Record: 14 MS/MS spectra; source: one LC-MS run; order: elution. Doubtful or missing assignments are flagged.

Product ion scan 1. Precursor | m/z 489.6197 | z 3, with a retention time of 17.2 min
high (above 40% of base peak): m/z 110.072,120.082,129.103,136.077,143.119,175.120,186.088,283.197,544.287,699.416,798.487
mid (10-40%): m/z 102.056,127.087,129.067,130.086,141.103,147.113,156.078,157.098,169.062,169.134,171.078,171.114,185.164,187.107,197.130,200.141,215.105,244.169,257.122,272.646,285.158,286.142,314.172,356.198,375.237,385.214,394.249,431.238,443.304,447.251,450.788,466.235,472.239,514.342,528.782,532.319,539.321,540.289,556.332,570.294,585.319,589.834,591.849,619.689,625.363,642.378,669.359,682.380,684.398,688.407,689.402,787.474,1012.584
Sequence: VGQAVDVVGQAGK[+14.0157]PK
Conf.: 90%
Identified fragments: y1 = 147.113 | y2 = 244.169 | y4 = 443.304 | y5 = 514.342 | y7 = 699.416 | y8 = 798.487 | y10 = 1012.584 | y11++ = 556.332 | y12++ = 591.849 | y14++ = 684.398 | b2 = 157.098 | b3 = 285.158 | b4 = 356.198 | b6 = 570.294 | b7 = 669.359 | y1-NH3 = 130.086 | y6-NH3 = 625.363 | y7-NH3 = 682.380 | a2 = 129.103 | internal AVD = 286.142 | internal VDV = 314.172 | internal AVDV = 385.214

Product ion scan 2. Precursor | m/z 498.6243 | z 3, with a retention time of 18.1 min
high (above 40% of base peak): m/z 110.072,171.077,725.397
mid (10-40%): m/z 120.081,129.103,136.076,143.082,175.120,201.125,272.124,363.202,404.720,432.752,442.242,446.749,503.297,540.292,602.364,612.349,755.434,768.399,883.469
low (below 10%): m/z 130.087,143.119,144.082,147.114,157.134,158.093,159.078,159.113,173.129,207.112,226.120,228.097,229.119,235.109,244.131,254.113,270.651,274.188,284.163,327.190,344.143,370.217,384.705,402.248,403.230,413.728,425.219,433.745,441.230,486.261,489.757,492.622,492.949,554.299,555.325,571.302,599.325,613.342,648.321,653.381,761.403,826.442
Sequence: AIK[+28.0313]ELGDHVTNLR
Conf.: 35%
Identified fragments: y1 = 175.120 | y3 = 402.248 | y4 = 503.297 | y5 = 602.364 | y6++ = 370.217 | b7 = 755.434 | b8++ = 446.749 | y1-NH3 = 158.093 | a2 = 157.134 | prec-H2O+++ = 492.622 | prec-NH3+++ = 492.949 | imm H = 110.072

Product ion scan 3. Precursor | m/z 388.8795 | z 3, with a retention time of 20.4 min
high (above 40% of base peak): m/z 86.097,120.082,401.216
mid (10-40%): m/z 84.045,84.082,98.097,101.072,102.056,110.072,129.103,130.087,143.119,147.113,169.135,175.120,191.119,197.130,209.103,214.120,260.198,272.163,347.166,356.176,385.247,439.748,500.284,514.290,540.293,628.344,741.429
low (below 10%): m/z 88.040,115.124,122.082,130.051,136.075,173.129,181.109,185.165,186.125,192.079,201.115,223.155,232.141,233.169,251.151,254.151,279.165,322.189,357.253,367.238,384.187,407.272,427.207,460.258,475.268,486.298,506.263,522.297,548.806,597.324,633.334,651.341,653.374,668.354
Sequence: K[+14.0157]ELEEDFIK
Conf.: 90%
Identified fragments: y1 = 147.113 | y2 = 260.198 | y3 = 407.272 | y4 = 522.297 | y5 = 651.341 | b2 = 272.163 | b3 = 385.247 | b4 = 514.290 | y1-H2O = 129.103 | y1-NH3 = 130.087 | y5-H2O = 633.334 | b2-H2O = 254.151 | b3-H2O = 367.238 | a1 = 115.124 | a3 = 357.253 | a4 = 486.298 | imm E-H2O = 84.045 | imm K-NH3 = 84.082 | imm L/I = 86.097 | imm D = 88.040 | imm E = 102.056 | imm F = 120.082

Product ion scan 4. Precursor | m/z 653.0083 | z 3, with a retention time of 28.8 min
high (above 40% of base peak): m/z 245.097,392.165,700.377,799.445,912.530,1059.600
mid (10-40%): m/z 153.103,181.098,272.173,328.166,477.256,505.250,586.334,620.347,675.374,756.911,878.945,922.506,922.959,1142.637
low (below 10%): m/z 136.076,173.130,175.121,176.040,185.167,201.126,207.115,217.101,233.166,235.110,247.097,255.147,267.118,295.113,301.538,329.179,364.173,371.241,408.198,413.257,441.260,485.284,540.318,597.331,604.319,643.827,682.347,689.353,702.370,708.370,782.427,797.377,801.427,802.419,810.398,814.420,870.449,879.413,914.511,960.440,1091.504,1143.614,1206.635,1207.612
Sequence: LSEDYGVLK[+28.0313]TDEGIAYR
Conf.: 35%
Identified fragments: y1 = 175.121 | y6 = 708.370 | y10++ = 597.331 | y12++ = 675.374 | y13++ = 756.911 | y14++ = 814.420 | y15++ = 878.945 | b2 = 201.126 | b15++ = 810.398 | a2 = 173.130 | imm Y = 136.076

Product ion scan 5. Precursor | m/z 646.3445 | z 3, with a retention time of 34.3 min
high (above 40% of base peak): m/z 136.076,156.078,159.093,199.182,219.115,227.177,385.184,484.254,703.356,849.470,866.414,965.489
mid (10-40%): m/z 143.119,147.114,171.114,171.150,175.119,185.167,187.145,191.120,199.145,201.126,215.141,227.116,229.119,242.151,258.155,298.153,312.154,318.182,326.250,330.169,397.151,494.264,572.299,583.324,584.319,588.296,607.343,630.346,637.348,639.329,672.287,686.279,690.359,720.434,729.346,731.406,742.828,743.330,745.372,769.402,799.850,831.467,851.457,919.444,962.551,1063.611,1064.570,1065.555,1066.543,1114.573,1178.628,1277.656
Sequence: FAVLQTYGDTTHTLVE[+14.0157]K
Conf.: 20%
Also possible: FAVLQTYGD[+14.0157]TTHTLVEK, probability 15%
The site of the modification is ambiguous.
Identified fragments, assuming the first: y1 = 147.114 | y10 = 1114.573 | y11 = 1277.656 | y11++ = 639.329 | b2 = 219.115 | b3 = 318.182 | y13-NH3++ = 745.372 | y15-NH3++ = 851.457 | a2 = 191.120 | imm Y = 136.076

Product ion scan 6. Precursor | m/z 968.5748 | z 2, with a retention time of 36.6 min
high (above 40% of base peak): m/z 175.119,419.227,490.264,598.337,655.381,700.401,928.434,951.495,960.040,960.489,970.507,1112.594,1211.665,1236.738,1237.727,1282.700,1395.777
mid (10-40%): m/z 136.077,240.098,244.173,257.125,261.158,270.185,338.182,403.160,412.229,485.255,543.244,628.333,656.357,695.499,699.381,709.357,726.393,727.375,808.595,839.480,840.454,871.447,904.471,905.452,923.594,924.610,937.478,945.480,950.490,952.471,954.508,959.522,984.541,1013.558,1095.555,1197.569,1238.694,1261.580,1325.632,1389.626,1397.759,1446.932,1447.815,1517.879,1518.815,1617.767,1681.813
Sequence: GIVVGIK[+28.0313]LDQGGAPLAGTNK
Conf.: 40%
Identified fragments: y2 = 261.158 | y4 = 419.227 | y5 = 490.264 | y7 = 700.401 | y11 = 1013.558 | y14 = 1397.759 | y14++ = 699.381 | b3 = 270.185 | b9 = 923.594 | b13 = 1236.738 | b16 = 1517.879 | prec-NH3++ = 960.040

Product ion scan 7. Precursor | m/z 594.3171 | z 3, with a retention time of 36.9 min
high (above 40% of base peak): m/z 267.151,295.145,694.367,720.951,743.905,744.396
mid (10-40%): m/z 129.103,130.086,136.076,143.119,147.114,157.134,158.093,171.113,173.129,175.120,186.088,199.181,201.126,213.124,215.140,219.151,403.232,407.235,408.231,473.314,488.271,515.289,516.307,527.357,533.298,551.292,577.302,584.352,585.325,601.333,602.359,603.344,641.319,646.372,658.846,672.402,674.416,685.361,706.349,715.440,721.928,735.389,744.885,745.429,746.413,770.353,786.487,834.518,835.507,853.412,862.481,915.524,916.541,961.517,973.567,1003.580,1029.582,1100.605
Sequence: FFVADTANEALEAAK[+28.0313]R
Conf.: 85%
Identified fragments: y1 = 175.120 | y4 = 473.314 | y5 = 602.359 | y6 = 715.440 | y7 = 786.487 | y8 = 915.524 | y9 = 1029.582 | y9++ = 515.289 | y10 = 1100.605 | y11++ = 601.333 | y12++ = 658.846 | y13++ = 694.367 | y14++ = 743.905 | b2 = 295.145 | y1-NH3 = 158.093 | y5-H2O = 584.352 | y5-NH3 = 585.325 | y13-H2O++ = 685.361 | y14-NH3++ = 735.389 | a2 = 267.151 | internal VA-CO = 143.119 | internal VA = 171.113 | internal AN = 186.088

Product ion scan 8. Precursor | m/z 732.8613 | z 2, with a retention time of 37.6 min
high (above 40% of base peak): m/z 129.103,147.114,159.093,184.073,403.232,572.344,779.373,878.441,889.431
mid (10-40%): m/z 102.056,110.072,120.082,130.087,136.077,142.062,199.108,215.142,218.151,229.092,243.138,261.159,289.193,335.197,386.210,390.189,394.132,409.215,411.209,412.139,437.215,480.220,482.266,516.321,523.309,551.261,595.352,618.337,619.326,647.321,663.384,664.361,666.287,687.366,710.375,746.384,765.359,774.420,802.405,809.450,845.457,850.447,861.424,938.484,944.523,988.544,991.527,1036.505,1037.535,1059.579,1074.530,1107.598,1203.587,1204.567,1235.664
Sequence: not identified

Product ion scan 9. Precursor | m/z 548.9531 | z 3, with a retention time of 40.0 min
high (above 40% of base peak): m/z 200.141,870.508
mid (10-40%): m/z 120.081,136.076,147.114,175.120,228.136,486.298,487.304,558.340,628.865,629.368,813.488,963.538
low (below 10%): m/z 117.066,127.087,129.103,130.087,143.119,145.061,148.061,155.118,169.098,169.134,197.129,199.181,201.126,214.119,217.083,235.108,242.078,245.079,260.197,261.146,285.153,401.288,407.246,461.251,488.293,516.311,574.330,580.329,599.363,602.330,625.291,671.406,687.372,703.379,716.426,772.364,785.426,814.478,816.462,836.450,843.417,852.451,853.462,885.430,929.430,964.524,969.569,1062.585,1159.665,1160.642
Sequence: unassigned

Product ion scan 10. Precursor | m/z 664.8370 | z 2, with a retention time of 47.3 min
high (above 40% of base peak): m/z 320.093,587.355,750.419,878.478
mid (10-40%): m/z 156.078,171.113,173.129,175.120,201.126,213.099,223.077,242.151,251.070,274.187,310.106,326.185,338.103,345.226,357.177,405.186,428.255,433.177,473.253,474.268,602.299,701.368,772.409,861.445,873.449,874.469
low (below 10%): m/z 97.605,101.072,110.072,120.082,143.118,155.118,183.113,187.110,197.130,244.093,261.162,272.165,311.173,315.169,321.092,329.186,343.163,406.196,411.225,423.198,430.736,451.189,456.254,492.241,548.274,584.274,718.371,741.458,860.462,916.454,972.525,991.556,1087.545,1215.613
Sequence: C[+47.9847]VSIQYLEAVR
Conf.: 85%
Identified fragments: y1 = 175.120 | y2 = 274.187 | y3 = 345.226 | y4 = 474.268 | y5 = 587.355 | y6 = 750.419 | y7 = 878.478 | y8 = 991.556 | b2 = 251.070 | b3 = 338.103 | b4 = 451.189 | y7-H2O = 860.462 | y7-NH3 = 861.445 | y7-H2O++ = 430.736 | b3-H2O = 320.093 | b4-H2O = 433.177 | a2 = 223.077 | a3 = 310.106 | internal AV-CO = 143.118 | internal AV = 171.113 | internal SI-CO = 173.129 | internal SI-H2O = 183.113 | internal VS = 187.110 | internal SI = 201.126 | internal IQ = 242.151 | internal SIQ-H2O = 311.173 | internal SIQ = 329.186 | internal YLE = 406.196 | internal VSIQ = 428.255 | imm Q = 101.072

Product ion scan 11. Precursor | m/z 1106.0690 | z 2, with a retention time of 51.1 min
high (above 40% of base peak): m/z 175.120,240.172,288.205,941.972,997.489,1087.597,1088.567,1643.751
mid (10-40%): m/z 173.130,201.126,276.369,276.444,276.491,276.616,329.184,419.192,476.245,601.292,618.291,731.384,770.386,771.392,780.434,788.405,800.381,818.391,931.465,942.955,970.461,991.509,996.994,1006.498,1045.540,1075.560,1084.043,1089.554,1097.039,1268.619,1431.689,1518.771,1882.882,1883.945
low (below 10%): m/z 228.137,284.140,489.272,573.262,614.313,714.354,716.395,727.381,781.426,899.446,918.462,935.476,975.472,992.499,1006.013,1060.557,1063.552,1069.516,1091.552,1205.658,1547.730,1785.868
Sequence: TVQPK[+14.0157]PDYGAAVAFFEETAR
Conf.: 90%
Identified fragments: y1 = 175.120 | y4 = 476.245 | y8 = 970.461 | y9 = 1069.516 | y12 = 1268.619 | y13 = 1431.689 | y15 = 1643.751 | y16 = 1785.868 | y17++ = 941.972 | y18++ = 1006.013 | b2 = 201.126 | b3 = 329.184 | b7 = 780.434 | y18-H2O++ = 996.994 | y18-NH3++ = 997.489 | a2 = 173.130 | prec-H2O++ = 1097.039

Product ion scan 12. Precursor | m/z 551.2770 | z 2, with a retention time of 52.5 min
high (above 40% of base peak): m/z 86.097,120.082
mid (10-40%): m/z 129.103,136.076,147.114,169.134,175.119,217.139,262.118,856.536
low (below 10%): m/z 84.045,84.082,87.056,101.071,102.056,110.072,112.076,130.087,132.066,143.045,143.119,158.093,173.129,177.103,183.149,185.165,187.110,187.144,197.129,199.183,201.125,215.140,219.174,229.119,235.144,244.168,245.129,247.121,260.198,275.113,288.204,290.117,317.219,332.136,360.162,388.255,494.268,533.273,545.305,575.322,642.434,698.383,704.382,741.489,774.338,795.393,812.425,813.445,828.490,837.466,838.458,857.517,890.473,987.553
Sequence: [+27.9949]-GGFNFYAGLK
Conf.: 70%
Identified fragments: y1 = 147.114 | y2 = 260.198 | y3 = 317.219 | y4 = 388.255 | y6 = 698.383 | y7 = 812.425 | b2 = 143.045 | b3 = 290.117 | y1-H2O = 129.103 | y1-NH3 = 130.087 | y7-NH3 = 795.393 | a3 = 262.118 | imm K-NH3 = 84.082 | imm L/I = 86.097 | imm N = 87.056 | imm F = 120.082 | imm Y = 136.076

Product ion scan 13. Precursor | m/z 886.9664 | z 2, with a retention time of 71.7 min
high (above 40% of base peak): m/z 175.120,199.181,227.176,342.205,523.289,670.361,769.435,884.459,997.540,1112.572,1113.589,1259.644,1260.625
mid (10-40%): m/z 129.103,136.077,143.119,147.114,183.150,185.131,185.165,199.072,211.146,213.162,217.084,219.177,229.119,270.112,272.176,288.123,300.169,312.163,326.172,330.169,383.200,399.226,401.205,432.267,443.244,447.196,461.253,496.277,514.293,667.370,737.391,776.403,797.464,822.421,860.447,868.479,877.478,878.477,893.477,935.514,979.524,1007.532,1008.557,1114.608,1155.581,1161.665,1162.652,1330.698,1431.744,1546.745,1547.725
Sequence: LLDTAFDLDVFK[+28.0313]NFS
Conf.: 85%
Identified fragments: y4 = 523.289 | y5 = 670.361 | y6 = 769.435 | y7 = 884.459 | y8 = 997.540 | y9 = 1112.572 | y10 = 1259.644 | y11 = 1330.698 | y12 = 1431.744 | y13 = 1546.745 | b2 = 227.176 | b3 = 342.205 | b4 = 443.244 | b5 = 514.293 | b7 = 776.403 | y8-H2O = 979.524 | b5-H2O = 496.277 | a2 = 199.181 | internal DTA-H2O = 270.112 | internal DTA = 288.123 | internal LDT = 330.169 | internal LDTA = 401.205

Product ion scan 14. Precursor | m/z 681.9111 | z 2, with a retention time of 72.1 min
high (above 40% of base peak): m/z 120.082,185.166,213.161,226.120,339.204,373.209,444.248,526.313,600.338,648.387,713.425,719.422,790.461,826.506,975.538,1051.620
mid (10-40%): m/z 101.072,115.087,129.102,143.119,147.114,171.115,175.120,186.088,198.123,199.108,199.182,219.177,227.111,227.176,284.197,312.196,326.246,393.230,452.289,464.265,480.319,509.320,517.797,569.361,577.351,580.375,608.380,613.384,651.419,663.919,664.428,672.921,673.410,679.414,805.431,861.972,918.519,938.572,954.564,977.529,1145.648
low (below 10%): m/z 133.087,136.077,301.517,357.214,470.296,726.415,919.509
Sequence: [+27.9949]-GLLPQLLGVAPEK
Conf.: 85%
Identified fragments: y1 = 147.114 | y3 = 373.209 | y4 = 444.248 | y6 = 600.338 | y7 = 713.425 | y7++ = 357.214 | y8 = 826.506 | y9 = 954.564 | y10 = 1051.620 | y10++ = 526.313 | b2 = 199.108 | b3 = 312.196 | y1-H2O = 129.102 | y10-NH3++ = 517.797 | a2 = 171.115 | a3 = 284.197 | internal LPQ = 339.204 | internal LLPQ = 452.289 | internal PQLLGV = 608.380 | imm Q = 101.072

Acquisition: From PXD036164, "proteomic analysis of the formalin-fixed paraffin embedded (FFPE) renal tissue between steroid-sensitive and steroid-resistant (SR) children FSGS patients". The sample is from Homo sapiens. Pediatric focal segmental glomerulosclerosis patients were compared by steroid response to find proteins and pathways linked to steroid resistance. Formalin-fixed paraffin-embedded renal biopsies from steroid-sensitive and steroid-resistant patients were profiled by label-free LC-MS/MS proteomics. Sample conditions: material: kidney biopsy, formalin-fixed paraffin-embedded; clinical group: focal segmental glomerulosclerosis (children). Proteins were digested with trypsin. The measurements used Q Exactive HF as the mass spectrometer and HCD for fragmentation.